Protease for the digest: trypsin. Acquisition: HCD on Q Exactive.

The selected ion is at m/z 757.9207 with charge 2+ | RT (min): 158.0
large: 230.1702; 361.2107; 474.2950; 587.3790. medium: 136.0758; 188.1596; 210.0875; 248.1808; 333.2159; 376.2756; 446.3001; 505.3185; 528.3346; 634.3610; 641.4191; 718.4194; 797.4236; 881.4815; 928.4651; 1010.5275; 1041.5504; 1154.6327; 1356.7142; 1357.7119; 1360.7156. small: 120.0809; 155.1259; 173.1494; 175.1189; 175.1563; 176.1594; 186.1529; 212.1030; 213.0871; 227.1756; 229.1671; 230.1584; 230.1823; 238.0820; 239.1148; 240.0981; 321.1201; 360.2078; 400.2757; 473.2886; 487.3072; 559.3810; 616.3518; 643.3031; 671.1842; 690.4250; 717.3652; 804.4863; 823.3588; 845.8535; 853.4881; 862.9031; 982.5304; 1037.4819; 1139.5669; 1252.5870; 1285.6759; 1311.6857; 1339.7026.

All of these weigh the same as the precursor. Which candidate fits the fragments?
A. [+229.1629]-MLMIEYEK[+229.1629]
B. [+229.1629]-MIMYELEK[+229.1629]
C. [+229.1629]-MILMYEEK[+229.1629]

C, namely [+229.1629]-MILMYEEK[+229.1629].

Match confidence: 99%
Labelled peaks: 376.2756 -> y1, 505.3185 -> y2, 634.3610 -> y3, 797.4236 -> y4, 928.4651 -> y5, 1041.5504 -> y6, 1154.6327 -> y7, 361.2107 -> b1, 474.2950 -> b2, 587.3790 -> b3, 718.4194 -> b4, 881.4815 -> b5, 1010.5275 -> b6, 1139.5669 -> b7, 487.3072 -> y2-H2O, 616.3518 -> y3-H2O, 333.2159 -> a1, 446.3001 -> a2, 559.3810 -> a3, 690.4250 -> a4, 853.4881 -> a5, 982.5304 -> a6, 227.1756 -> internal-IL, 136.0758 -> Y immonium, 230.1702 -> tag ion
Probable co-eluting peptide: [+229.1629]-AVQLYQQTANVFENEER (3+), giving 175.1189 -> y1, 400.2757 -> b2, 528.3346 -> b3, 641.4191 -> b4, 804.4863 -> b5, 823.3588 -> y6